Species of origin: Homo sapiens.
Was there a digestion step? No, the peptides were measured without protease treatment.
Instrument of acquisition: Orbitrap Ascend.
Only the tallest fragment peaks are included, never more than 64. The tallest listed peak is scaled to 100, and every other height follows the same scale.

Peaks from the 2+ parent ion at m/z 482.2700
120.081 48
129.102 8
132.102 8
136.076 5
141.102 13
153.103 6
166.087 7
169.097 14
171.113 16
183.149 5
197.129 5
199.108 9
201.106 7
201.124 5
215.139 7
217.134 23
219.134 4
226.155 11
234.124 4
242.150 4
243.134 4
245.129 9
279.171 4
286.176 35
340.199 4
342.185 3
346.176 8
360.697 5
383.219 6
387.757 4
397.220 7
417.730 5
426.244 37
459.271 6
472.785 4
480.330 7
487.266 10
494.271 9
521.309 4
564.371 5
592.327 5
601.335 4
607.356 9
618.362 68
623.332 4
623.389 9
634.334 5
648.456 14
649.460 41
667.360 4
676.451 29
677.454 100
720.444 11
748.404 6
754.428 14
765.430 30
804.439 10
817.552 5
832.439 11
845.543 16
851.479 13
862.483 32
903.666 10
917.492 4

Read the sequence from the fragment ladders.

At charge 2+, a precursor m/z of 482.2700 gives a neutral mass of 962.525 Da.

y ladder as read from the C-terminus, with water plus a proton (19.018) as the base:
y1 132.102: +113.084 = L/I
y2 279.171: +147.069 = F
y4 521.309: +242.138 = a gap that may be E + L/I, or K + N (this step gives no order)
y5 618.362: +97.053 = P
y6 765.430: +147.068 = F
y7 862.483: +97.053 = P
Subtracting the last y ion from MH+: 101.05 = T

b series, N-terminal residue first, counted from a proton (1.007):
b2 199.108: +198.101 = a gap that may be P + T (this step gives no order)
b3 346.176: +147.068 = F
b 832.439: +486.263 = an unresolved gap
Remainder from the last b ion to MH+ minus water: 113.08 = L/I

That gives TPFP[242.138 Da]FL; these steps do not settle the rest. L is written for L/I.

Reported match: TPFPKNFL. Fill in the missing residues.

Gap 242.138 -> KN (242.138)
Calculated mass 962.523 Da; observed 962.525 Da.

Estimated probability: 99%
Assigned peaks:
120.081 imm(F)
132.102 y1
171.113 a2
199.108 b2
279.171 y2
340.199 internal-PKN
346.176 b3
383.219 y6^2
487.266 internal-FPKN
521.309 y4
601.335 y5-NH3
618.362 y5
667.360 b6-H2O
748.404 y6-NH3
765.430 y6
804.439 a7
832.439 b7
862.483 y7
Probable co-eluting peptide: IPMIIHQL (2+, m/z 482.79): b3 342.185, y3 397.220, y5 623.389, y6 754.428, y7 851.479